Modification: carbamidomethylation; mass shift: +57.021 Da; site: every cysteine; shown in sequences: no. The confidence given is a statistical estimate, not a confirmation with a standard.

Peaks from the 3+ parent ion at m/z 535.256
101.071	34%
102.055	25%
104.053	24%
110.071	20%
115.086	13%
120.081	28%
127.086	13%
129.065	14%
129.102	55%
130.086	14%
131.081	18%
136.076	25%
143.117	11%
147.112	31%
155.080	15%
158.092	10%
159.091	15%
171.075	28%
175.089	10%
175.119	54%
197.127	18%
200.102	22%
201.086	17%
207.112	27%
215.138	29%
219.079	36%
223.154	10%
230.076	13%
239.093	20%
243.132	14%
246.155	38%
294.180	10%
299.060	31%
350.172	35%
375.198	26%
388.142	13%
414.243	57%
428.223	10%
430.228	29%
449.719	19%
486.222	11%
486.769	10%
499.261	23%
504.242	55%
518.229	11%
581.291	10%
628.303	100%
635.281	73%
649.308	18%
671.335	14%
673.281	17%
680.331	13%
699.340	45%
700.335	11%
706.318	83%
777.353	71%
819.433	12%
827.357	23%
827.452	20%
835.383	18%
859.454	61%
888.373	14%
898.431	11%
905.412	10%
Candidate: ARAEAEAQAAMEEAR
P(correct): 0.99
Modifications: none | Formula: C63H106N22O25S | Intensity explained: 47% | Bond coverage: 11 of 14 | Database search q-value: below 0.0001 | Source protein: NAD(P)-binding domain-containing protein (AXG93_960s1210, A0A176VIE5) | Position in protein: 461-475 | Stretches of unproven order: A1-E4
Explained peaks:
101.071	34% Q immonium
102.055	25% E immonium
104.053	24% M immonium
110.071	20% ?
115.086	13% ?
120.081	28% ?
127.086	13% ?
129.065	14% ?
129.102	55% ?
130.086	14% ?
131.081	18% ?
136.076	25% ?
143.117	11% ?
147.112	31% ?
155.080	15% ?
158.092	10% y1-NH3
159.091	15% ?
171.075	28% ?
175.089	10% ?
175.119	54% y1
197.127	18% ?
200.102	22% AQ internal
201.086	17% AE internal
207.112	27% ?
215.138	29% ?
219.079	36% ?
223.154	10% ?
230.076	13% ?
239.093	20% ?
243.132	14% ?
246.155	38% y2
294.180	10% ?
299.060	31% ?
350.172	35% b7++
375.198	26% y3
388.142	13% ?
414.243	57% ?
428.223	10% b4
430.228	29% ?
449.719	19% b9++
486.222	11% ?
486.769	10% ?
499.261	23% b5
504.242	55% y4
518.229	11% ?
581.291	10% ?
628.303	100% b6
635.281	73% y5
649.308	18% ?
671.335	14% ?
673.281	17% ?
680.331	13% ?
699.340	45% b7
700.335	11% ?
706.318	83% y6
777.353	71% y7
819.433	12% ?
827.357	23% ?
827.452	20% ?
835.383	18% ?
859.454	61% ?
888.373	14% ?
898.431	11% b9
905.412	10% y8

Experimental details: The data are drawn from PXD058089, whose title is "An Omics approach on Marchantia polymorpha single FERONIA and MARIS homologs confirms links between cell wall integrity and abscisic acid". Derived from Marchantia polymorpha. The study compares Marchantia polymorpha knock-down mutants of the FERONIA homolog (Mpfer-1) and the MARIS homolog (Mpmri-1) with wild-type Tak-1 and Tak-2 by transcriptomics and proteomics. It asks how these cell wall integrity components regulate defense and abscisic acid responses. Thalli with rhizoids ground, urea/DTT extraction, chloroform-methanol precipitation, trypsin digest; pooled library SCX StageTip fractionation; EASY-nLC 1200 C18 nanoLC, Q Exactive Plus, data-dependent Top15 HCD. Digest: trypsin. For these measurements the instrument was Q Exactive Plus and fragmentation was done by HCD.